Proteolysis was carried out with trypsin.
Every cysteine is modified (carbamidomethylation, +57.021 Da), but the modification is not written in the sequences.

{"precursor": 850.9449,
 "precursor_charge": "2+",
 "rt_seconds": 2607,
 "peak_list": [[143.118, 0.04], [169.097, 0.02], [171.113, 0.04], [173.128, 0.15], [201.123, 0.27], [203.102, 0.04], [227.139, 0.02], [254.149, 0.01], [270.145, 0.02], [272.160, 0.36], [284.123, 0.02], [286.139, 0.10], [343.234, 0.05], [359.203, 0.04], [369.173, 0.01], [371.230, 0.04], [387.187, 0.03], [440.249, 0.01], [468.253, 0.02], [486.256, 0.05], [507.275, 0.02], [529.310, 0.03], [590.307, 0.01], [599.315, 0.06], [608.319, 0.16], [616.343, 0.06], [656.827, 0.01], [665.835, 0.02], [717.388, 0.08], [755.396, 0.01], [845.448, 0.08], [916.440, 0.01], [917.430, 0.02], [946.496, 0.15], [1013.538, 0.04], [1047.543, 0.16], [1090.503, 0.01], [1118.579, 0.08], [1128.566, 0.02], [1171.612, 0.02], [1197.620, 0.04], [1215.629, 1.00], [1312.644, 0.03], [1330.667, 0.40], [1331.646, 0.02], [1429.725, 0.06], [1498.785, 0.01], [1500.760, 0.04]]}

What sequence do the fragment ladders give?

The neutral mass of the precursor (m/z 850.9449, 2+) is 1699.875 Da.

The y-ion series, read from the C-terminus, with a start of 19.018 (water plus a proton):
y2 203.102: +184.084 = a gap that fits P + S (order open)
y3 359.203: +156.101 = R
y5 529.310: +170.107 = a gap that fits A + V, or G + L/I (order open)
y6 616.343: +87.033 = S
y7 717.388: +101.045 = T
y8 845.448: +128.060 = Q
y9 946.496: +101.048 = T
y10 1047.543: +101.047 = T
y11 1118.579: +71.036 = A
y12 1215.629: +97.050 = P
y13 1330.667: +115.038 = D
y14 1429.725: +99.058 = V
y15 1500.760: +71.035 = A
Going from the last y ion to the whole peptide (MH+): 200.12 = a gap that fits L/I + S, or T + V (order open)

The b series is read from the N-terminus and starts from a proton (1.007):
b2 201.123: +200.116 = a gap that fits L/I + S, or T + V (order open)
b3 272.160: +71.037 = A
b4 371.230: +99.070 = V
b5 486.256: +115.026 = D
b(n) 755.396: +269.140 = an unread stretch
b(n) 1498.785: +743.389 = an unread stretch
Interval from the last b ion to the full peptide (MH+ less H2O): 184.09 = a gap that fits P + S (order open)

Reading, N- to C-terminus: [200.116 Da]AVDPATTQTS[170.107 Da]R[184.084 Da] (unresolved stretches are given as masses).

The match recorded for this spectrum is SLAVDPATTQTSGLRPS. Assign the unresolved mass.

200.116 = SL (calculated 200.116)
170.107 = GL (calculated 170.106)
184.084 = PS (calculated 184.085)
Peptide mass: 1699.874 Da (calculated).

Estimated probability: 0.99
Matched peaks: 143.118 is int(AV-CO), 169.097 is int(PA), 171.113 is int(AV), 173.128 is a2, 201.123 is b2, 203.102 is y2, 254.149 is b3-H2O, 270.145 is int(PAT), 272.160 is b3, 284.123 is int(DPA), 286.139 is int(AVD), 343.234 is a4, 359.203 is y3, 371.230 is b4, 486.256 is b5, 529.310 is y5, 599.315 is y6-NH3, 608.319 is y12 2+, 616.343 is y6, 656.827 is y13-H2O 2+, 665.835 is y13 2+, 717.388 is y7, 755.396 is b8, 845.448 is y8, 946.496 is y9, 1047.543 is y10, 1118.579 is y11, 1197.620 is y12-H2O, 1215.629 is y12, 1312.644 is y13-H2O, 1330.667 is y13, 1429.725 is y14, 1498.785 is b15, 1500.760 is y15